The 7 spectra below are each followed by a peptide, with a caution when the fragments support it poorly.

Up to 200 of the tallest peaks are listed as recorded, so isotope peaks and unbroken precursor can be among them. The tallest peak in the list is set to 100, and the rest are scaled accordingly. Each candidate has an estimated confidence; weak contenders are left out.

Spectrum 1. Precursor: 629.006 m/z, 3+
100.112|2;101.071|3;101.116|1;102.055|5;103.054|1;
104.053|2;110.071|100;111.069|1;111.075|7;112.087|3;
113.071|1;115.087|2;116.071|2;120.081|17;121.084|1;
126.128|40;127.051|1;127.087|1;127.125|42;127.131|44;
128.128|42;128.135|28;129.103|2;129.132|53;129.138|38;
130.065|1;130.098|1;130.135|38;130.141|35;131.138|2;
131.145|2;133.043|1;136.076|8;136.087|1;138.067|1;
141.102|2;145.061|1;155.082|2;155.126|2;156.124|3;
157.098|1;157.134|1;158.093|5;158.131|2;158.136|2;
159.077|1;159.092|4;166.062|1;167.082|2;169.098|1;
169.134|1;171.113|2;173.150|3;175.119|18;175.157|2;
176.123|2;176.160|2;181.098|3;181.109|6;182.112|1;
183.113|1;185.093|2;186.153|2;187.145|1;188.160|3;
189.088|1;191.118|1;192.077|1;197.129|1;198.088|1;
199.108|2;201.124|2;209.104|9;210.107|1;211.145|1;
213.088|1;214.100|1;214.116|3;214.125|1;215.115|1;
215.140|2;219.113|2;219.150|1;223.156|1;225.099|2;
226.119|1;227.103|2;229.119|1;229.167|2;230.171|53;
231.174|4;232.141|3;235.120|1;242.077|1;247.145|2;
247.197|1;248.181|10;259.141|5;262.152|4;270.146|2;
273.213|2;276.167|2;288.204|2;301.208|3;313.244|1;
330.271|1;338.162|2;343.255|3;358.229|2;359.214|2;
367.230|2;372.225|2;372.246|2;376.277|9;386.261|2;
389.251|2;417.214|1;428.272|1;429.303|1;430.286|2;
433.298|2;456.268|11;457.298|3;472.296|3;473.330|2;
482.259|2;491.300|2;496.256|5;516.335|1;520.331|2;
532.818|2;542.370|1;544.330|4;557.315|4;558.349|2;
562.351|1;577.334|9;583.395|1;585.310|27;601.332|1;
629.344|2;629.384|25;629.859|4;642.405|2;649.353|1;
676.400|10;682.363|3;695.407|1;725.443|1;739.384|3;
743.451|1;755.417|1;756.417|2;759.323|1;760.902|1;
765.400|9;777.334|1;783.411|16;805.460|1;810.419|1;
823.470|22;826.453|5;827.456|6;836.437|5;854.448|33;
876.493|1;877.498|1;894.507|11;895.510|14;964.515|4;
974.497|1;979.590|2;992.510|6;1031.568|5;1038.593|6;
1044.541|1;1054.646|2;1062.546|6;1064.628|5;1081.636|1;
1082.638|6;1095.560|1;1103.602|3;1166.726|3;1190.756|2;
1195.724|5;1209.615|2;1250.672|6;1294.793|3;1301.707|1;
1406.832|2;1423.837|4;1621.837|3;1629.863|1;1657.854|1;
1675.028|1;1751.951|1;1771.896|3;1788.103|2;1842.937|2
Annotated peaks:
y1: 175.119
y2: 276.167
y3: 389.251
y5: 577.334
y6: 676.400
y7: 823.470
y8: 894.507
y9: 1031.568
b2: 456.268
b3: 585.310
b4: 682.363
b5: 783.411
b6: 854.448
b7++: 496.256
b8: 1062.546
b9: 1209.615
y1-NH3: 158.093
y2-NH3: 259.141
y3-NH3: 372.225
y7-H2O: 805.460
y8-H2O: 876.493
b5-H2O: 765.400
b6-H2O: 836.437
b8-H2O: 1044.541
a2: 428.272
a3: 557.315
a5: 755.417
a6: 826.453
PT-CO internal: 171.113
PT-H2O internal: 181.098
AH-CO internal: 181.109
TL-CO internal: 187.145
ST internal: 189.088
AF-CO internal: 191.118
TL-H2O internal: 197.129
PT internal: 199.108
AH internal: 209.104
TL internal: 215.140
AF internal: 219.113
FV-CO internal: 219.150
EP internal: 227.103
FV internal: 247.145
PTA internal: 270.146
E immonium: 102.055
H immonium: 110.071
R-NH3 immonium: 112.087
F immonium: 120.081
intact tag: 230.171
reporter ion: 126.128
reporter ion: 127.125
reporter ion: 127.131
reporter ion: 128.128
reporter ion: 128.135
reporter ion: 129.132
reporter ion: 129.138
reporter ion: 130.135
reporter ion: 130.141
reporter ion: 131.138
reporter ion: 131.145
H immonium iso1: 111.075
F immonium iso1: 121.084
y1 iso1: 176.123
AH-CO internal iso1: 182.112
AH internal iso1: 210.107
intact tag iso1: 231.174
y8-H2O iso1: 877.498
Proposed sequence: [TMT6plex]-PEEPTAHAFVSTLTR (prob. 0.99)

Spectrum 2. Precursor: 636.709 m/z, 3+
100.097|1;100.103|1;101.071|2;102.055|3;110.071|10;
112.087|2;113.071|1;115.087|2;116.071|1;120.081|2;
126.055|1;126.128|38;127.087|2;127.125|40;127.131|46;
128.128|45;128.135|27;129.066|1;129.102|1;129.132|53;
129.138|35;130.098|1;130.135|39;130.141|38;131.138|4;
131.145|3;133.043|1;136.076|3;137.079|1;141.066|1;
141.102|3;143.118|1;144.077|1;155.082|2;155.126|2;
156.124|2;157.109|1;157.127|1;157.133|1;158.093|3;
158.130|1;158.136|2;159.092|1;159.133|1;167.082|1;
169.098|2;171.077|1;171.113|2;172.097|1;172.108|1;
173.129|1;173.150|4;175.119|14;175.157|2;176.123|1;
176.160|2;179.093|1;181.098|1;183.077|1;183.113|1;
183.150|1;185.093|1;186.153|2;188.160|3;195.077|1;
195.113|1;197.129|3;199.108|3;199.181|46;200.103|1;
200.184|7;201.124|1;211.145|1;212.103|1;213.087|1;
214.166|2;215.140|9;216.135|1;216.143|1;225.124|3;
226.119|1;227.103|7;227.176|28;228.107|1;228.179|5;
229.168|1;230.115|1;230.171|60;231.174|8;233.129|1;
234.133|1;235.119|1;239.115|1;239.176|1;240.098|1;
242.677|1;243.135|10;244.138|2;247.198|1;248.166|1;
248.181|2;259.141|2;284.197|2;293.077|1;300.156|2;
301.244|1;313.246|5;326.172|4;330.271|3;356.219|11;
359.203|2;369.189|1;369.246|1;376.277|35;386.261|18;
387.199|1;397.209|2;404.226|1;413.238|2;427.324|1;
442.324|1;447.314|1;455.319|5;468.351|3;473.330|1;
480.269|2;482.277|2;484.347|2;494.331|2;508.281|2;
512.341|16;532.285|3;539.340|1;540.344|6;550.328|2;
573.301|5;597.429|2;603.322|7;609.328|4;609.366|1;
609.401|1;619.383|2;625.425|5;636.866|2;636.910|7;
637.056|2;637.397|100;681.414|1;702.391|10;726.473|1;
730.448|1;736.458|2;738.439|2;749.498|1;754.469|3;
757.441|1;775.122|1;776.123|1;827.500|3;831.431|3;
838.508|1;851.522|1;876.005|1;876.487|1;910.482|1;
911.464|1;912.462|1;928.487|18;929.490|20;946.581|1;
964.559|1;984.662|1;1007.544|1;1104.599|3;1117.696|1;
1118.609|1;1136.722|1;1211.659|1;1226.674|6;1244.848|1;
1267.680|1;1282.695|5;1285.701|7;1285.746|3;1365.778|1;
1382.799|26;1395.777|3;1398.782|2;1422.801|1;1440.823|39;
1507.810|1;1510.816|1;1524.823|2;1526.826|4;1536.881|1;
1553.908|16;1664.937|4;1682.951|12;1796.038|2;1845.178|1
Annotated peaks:
y1: 175.119
y3: 404.226
y4: 532.285
y5: 603.322
y6: 702.391
y7: 831.431
y8: 928.487
y9: 1285.746
y10: 1382.799
b2: 227.176
b3: 356.219
y1-H2O: 157.109
y1-NH3: 158.093
y2-NH3: 259.141
y3-NH3: 387.199
y8-H2O: 910.482
y8-NH3: 911.464
y10-NH3: 1365.778
y11-NH3: 1422.801
a2: 199.181
ELG internal: 300.156
PEV internal: 326.172
ELGP internal: 397.209
LELG internal: 413.238
GPK[TMT6plex] internal: 512.341
LGPK[TMT6plex] internal: 625.425
PK[TMT6plex]PE internal: 681.414
PK[TMT6plex]PEVA internal: 851.522
Q immonium: 101.071
E immonium: 102.055
R-NH3 immonium: 112.087
intact tag: 230.171
reporter ion: 126.128
reporter ion: 127.125
reporter ion: 127.131
reporter ion: 128.128
reporter ion: 128.135
reporter ion: 129.132
reporter ion: 129.138
reporter ion: 130.135
reporter ion: 130.141
reporter ion: 131.138
reporter ion: 131.145
y1 iso1: 176.123
a2 iso1: 200.184
b2 iso1: 228.179
intact tag iso1: 231.174
y8-NH3 iso1: 912.462
y8 iso1: 929.490
Proposed sequence: LLELGPK[TMT6plex]PEVAQQTR (prob. 0.99)

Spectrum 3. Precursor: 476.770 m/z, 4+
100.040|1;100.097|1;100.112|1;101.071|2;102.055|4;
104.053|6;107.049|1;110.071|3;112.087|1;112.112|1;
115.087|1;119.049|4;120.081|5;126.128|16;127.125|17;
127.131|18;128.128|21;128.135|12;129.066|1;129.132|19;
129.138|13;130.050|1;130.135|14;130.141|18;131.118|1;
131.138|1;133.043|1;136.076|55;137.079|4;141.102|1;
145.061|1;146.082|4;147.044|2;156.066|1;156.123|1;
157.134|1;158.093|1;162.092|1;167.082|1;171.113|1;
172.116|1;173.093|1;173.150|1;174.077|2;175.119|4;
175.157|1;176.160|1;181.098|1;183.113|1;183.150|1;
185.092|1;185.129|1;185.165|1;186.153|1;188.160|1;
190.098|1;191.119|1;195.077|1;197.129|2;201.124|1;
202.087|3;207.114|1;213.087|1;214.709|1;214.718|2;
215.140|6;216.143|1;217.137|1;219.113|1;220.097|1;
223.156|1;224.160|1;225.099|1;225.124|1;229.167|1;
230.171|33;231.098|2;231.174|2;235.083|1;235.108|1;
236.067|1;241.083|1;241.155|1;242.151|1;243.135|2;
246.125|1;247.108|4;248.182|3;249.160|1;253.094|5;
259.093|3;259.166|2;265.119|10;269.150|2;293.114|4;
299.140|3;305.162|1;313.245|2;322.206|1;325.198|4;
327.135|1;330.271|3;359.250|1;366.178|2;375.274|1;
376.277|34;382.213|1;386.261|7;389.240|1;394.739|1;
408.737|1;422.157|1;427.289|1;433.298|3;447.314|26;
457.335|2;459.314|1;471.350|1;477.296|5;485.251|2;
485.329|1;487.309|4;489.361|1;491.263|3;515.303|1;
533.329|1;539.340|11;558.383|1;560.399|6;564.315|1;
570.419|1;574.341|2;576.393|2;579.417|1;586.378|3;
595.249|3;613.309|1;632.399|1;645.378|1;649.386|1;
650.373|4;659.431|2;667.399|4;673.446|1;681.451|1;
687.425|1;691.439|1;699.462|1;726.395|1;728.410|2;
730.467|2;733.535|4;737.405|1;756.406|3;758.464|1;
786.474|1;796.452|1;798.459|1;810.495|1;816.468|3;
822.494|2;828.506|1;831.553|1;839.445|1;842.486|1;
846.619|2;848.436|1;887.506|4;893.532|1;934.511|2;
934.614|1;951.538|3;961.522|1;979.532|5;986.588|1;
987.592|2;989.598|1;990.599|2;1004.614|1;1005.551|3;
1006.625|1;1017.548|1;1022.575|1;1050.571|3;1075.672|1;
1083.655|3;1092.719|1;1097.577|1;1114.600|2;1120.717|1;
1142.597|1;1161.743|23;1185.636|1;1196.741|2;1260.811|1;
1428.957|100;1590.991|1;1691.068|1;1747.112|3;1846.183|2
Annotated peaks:
y1: 376.277
y2: 447.314
y2++: 224.160
y3: 560.399
y4: 691.439
b2++: 223.156
b3: 574.341
b4: 687.425
b5: 816.468
b5++: 408.737
b6: 979.532
b7: 1142.597
y1-NH3: 359.250
b2-H2O: 427.289
b5-H2O: 798.459
b6-H2O: 961.522
a1: 330.271
a4: 659.431
a6: 951.538
a7: 1114.600
E immonium: 102.055
M immonium: 104.053
Y immonium: 136.076
intact tag: 230.171
reporter ion: 126.128
reporter ion: 127.125
reporter ion: 127.131
reporter ion: 128.128
reporter ion: 128.135
reporter ion: 129.132
reporter ion: 129.138
reporter ion: 130.135
reporter ion: 130.141
reporter ion: 131.138
Y immonium iso1: 137.079
intact tag iso1: 231.174
Proposed sequence: K[TMT6plex]SEIEYYAMLAK[TMT6plex] (prob. 0.65); or [TMT6plex]-KSEIEYYAMLAK[TMT6plex] (prob. 0.25)

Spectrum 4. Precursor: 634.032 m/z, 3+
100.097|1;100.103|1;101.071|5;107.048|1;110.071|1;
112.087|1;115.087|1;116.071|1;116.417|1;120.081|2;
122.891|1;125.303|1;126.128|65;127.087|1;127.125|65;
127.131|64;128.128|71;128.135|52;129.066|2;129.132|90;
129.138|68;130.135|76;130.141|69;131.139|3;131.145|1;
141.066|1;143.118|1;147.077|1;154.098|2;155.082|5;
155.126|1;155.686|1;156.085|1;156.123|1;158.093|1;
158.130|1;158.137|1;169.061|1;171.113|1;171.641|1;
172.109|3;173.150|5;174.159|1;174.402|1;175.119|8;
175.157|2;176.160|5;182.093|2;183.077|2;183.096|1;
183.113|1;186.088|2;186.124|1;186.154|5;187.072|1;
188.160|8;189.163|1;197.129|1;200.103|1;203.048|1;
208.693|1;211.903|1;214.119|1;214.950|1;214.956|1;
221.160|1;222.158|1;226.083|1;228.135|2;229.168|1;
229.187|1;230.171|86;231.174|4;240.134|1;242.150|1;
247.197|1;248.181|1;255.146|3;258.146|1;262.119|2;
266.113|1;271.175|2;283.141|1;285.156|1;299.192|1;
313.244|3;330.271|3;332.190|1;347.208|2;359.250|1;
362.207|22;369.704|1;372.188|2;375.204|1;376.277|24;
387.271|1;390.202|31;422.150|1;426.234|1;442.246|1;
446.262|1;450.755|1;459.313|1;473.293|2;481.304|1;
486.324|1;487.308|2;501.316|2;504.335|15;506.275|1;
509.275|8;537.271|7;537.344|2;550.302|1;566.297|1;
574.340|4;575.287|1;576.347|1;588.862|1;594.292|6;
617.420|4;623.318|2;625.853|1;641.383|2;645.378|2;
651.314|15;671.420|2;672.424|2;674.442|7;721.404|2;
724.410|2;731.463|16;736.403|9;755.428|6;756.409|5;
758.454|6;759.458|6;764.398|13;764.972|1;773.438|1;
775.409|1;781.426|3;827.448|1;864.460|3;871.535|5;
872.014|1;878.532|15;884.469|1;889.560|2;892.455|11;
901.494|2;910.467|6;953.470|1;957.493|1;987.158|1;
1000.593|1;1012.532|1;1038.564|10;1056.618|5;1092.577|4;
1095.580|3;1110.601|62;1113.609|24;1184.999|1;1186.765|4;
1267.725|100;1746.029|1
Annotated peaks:
y1: 175.119
y3: 387.271
y4: 501.316
y6: 671.420
y7: 758.454
y8: 871.535
y10: 1056.618
b2: 200.103
b5: 773.438
b7: 901.494
y1-NH3: 158.093
y2-NH3: 271.175
y5-NH3++: 299.192
b2-H2O: 182.093
b2-NH3: 183.077
b3-H2O: 283.141
b4-NH3: 641.383
b5-H2O: 755.428
b5-NH3: 756.409
b6-NH3: 827.448
b7-NH3: 884.469
b7-H2O++: 442.246
b8-NH3: 1012.532
b8-H2O++: 506.275
a1: 101.071
a2: 172.109
R-NH3 immonium: 112.087
intact tag: 230.171
reporter ion: 126.128
reporter ion: 127.125
reporter ion: 127.131
reporter ion: 128.128
reporter ion: 128.135
reporter ion: 129.132
reporter ion: 129.138
reporter ion: 130.135
reporter ion: 130.141
reporter ion: 131.139
reporter ion: 131.145
b2-H2O iso1: 183.096
intact tag iso1: 231.174
Proposed sequence: QATK[TMT6plex]DAGQISGLNVLR (prob. 0.90)

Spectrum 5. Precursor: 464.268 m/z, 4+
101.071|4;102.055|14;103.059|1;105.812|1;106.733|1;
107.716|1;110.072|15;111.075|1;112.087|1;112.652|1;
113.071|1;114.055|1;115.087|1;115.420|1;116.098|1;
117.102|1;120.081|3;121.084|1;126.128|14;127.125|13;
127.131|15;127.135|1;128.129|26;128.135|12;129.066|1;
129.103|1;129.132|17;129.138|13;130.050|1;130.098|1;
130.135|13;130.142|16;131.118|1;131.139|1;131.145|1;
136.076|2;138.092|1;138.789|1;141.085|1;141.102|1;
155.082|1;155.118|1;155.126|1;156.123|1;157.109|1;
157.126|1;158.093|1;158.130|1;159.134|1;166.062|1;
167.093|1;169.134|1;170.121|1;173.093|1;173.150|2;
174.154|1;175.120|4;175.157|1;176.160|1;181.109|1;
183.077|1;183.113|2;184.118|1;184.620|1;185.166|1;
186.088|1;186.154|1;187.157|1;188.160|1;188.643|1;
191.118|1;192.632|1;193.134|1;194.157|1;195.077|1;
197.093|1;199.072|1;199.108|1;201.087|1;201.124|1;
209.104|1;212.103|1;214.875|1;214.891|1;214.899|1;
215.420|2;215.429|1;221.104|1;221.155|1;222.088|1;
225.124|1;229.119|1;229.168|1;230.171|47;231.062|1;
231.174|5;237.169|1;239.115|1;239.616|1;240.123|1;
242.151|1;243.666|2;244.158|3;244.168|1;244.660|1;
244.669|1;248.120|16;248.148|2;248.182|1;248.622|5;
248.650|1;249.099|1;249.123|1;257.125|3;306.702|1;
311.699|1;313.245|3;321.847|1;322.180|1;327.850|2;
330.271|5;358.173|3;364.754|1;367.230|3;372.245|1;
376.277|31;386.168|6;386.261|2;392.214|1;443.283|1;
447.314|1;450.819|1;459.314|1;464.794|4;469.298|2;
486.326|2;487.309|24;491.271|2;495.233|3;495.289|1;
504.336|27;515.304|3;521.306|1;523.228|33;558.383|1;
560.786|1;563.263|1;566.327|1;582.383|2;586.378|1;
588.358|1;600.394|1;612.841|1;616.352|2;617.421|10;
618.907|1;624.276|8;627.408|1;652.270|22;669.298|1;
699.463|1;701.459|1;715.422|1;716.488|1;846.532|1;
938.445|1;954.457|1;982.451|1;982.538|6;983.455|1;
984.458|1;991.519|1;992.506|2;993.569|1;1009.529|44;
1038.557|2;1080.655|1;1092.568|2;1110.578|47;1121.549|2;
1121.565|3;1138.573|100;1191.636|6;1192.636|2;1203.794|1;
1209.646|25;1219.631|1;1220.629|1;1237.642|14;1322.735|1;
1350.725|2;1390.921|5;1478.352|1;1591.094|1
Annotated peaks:
y1: 376.277
y1++: 188.643
y2: 504.336
y3: 617.421
y4: 716.488
b5: 1009.529
b6: 1138.573
b7: 1237.642
b8: 1350.725
y2-H2O: 486.326
y2-NH3: 487.309
y2-NH3++: 244.158
y3-NH3: 600.394
y4-NH3: 699.463
b5-H2O: 991.519
b5-NH3: 992.506
b6-NH3: 1121.549
b6-H2O++: 560.786
b7-H2O: 1219.631
a6: 1110.578
a7: 1209.646
a8: 1322.735
EV-CO internal: 201.124
EV internal: 229.119
LQ internal: 242.151
Q immonium: 101.071
E immonium: 102.055
H immonium: 110.072
R-NH3 immonium: 112.087
intact tag: 230.171
reporter ion: 126.128
reporter ion: 127.125
reporter ion: 127.131
reporter ion: 127.135
reporter ion: 128.129
reporter ion: 128.135
reporter ion: 129.132
reporter ion: 129.138
reporter ion: 130.135
reporter ion: 130.142
reporter ion: 131.139
reporter ion: 131.145
E immonium iso1: 103.059
H immonium iso1: 111.075
intact tag iso1: 231.174
y2-NH3++ iso1: 244.660
b7-H2O iso1: 1220.629
Proposed sequence: [TMT6plex]-REHEK[Succinyl]EVLQK[TMT6plex] (prob. 0.90)

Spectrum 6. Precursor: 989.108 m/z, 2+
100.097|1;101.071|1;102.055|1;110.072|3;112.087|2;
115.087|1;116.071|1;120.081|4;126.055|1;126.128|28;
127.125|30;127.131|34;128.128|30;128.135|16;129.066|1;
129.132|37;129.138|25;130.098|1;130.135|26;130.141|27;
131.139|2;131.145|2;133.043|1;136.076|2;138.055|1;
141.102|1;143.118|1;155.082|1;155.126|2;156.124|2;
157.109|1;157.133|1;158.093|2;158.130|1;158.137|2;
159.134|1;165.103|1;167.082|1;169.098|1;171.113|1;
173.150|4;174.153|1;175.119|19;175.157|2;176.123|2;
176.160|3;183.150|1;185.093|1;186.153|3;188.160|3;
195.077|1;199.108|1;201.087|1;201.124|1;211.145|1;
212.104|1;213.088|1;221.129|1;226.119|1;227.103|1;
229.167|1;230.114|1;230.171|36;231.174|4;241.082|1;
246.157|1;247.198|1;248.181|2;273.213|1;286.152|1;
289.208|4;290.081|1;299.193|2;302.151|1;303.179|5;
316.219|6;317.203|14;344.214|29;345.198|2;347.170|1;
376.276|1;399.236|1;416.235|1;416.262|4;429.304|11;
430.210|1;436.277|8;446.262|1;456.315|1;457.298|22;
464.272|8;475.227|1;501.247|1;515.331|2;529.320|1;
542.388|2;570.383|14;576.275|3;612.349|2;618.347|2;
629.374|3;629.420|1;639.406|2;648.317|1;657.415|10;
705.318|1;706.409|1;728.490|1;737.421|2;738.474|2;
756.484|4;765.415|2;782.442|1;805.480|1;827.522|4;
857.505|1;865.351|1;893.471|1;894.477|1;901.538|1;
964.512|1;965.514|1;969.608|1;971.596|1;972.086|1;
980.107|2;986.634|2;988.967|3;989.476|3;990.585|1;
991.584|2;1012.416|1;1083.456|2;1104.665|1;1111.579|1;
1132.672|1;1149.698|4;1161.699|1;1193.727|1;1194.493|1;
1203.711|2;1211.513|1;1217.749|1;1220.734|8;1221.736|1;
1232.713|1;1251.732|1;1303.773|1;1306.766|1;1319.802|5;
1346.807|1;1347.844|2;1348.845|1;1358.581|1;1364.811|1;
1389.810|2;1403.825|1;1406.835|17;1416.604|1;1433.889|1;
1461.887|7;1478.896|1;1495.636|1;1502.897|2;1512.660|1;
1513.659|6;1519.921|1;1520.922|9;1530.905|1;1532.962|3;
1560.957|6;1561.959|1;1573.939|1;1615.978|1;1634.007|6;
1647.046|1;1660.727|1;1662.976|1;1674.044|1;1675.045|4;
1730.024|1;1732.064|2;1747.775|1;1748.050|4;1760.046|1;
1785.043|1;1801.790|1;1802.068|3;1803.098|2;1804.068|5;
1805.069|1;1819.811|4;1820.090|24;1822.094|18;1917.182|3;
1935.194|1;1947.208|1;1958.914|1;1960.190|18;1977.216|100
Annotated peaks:
y1: 175.119
y2: 246.157
y3: 303.179
y4: 416.262
y5: 515.331
y6: 629.374
y7: 986.634
y8: 1149.698
y9: 1220.734
y10: 1319.802
y11: 1406.835
y12: 1519.921
b1: 344.214
b2: 457.298
b3: 570.383
b4: 657.415
b5: 756.484
b6: 827.522
b8: 1347.844
b9: 1461.887
b10: 1560.957
b11: 1674.044
y1-H2O: 157.109
y1-NH3: 158.093
y3-NH3: 286.152
y4-NH3: 399.236
y6-NH3: 612.349
y7-NH3: 969.608
y8-NH3: 1132.672
y9-NH3: 1203.711
y11-NH3: 1389.810
y12-NH3: 1502.897
y13-NH3: 1615.978
b4-H2O: 639.406
b5-H2O: 738.474
a1: 316.219
a2: 429.304
a3: 542.388
a4: 629.420
a5: 728.490
a9: 1433.889
a10: 1532.962
AYK[TMT6plex]N internal: 706.409
R-NH3 immonium: 112.087
Y immonium: 136.076
intact tag: 230.171
reporter ion: 126.128
reporter ion: 127.125
reporter ion: 127.131
reporter ion: 128.128
reporter ion: 128.135
reporter ion: 129.132
reporter ion: 129.138
reporter ion: 130.135
reporter ion: 130.141
reporter ion: 131.139
reporter ion: 131.145
y1 iso1: 176.123
intact tag iso1: 231.174
y9 iso1: 1221.736
b8 iso1: 1348.845
y12 iso1: 1520.922
b10 iso1: 1561.959
b11 iso1: 1675.045
Proposed sequence: [TMT6plex]-NLLSVAYK[TMT6plex]NVIGAR as its M+1 isotope (prob. 0.99)

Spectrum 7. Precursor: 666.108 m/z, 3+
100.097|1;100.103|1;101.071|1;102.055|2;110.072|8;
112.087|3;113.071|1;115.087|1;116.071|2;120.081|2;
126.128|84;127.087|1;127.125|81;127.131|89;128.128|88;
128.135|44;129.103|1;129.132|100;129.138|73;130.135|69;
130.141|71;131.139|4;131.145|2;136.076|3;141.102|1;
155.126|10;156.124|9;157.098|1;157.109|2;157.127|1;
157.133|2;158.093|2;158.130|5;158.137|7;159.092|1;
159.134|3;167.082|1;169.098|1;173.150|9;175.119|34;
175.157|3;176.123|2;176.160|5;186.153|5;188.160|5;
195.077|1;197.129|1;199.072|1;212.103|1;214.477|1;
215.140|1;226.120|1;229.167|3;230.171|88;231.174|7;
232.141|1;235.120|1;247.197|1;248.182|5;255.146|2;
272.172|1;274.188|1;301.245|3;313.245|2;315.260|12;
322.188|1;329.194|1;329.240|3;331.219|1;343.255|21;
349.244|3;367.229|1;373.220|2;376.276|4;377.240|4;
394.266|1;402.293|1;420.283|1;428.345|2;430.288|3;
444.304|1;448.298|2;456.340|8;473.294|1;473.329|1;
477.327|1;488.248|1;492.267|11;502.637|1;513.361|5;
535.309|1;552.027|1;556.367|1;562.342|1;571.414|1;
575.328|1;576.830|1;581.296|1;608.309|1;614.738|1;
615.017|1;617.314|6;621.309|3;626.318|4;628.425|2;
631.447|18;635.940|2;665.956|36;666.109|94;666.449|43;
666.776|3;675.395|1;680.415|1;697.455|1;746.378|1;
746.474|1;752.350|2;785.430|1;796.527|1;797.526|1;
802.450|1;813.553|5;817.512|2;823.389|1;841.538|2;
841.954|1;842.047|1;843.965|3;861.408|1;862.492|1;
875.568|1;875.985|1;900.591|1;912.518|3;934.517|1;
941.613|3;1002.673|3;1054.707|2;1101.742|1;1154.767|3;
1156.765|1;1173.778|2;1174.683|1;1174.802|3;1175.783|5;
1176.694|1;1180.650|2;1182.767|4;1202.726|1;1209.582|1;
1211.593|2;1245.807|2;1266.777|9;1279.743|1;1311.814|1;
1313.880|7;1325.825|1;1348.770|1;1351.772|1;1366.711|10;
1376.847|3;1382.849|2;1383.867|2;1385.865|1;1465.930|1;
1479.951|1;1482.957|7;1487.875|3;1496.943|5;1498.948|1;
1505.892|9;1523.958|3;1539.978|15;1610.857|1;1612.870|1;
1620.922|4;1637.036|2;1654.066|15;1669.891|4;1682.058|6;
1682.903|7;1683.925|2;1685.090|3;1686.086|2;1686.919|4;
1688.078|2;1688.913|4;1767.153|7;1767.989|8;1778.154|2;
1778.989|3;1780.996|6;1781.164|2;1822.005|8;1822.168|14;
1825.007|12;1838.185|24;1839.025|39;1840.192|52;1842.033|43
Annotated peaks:
y1: 175.119
y5: 813.553
y7: 941.613
y10: 1482.957
y11: 1539.978
b1: 343.255
b2: 456.340
b3: 513.361
b6: 1054.707
b7++: 556.367
b8: 1182.767
y1-H2O: 157.109
y1-NH3: 158.093
y5-NH3: 796.527
y10-NH3: 1465.930
a1: 315.260
a2: 428.345
a8: 1154.767
R-NH3 immonium: 112.087
intact tag: 230.171
reporter ion: 126.128
reporter ion: 127.125
reporter ion: 127.131
reporter ion: 128.128
reporter ion: 128.135
reporter ion: 129.132
reporter ion: 129.138
reporter ion: 130.135
reporter ion: 130.141
reporter ion: 131.139
reporter ion: 131.145
y1 iso1: 176.123
intact tag iso1: 231.174
y5-NH3 iso1: 797.526
Proposed sequence: [TMT6plex]-LLGPSK[TMT6plex]GAPLAK[TMT6plex]R as its M+1 isotope (prob. 0.99)

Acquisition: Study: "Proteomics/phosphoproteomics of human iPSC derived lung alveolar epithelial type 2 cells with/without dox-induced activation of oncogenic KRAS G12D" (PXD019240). Sampled organism(s): Homo sapiens. For digestion, trypsin was used. Instrument for these spectra: Q Exactive HF-X. Peaks come from MaxQuant's processed lists, in which most multiply charged fragments are given as 1+.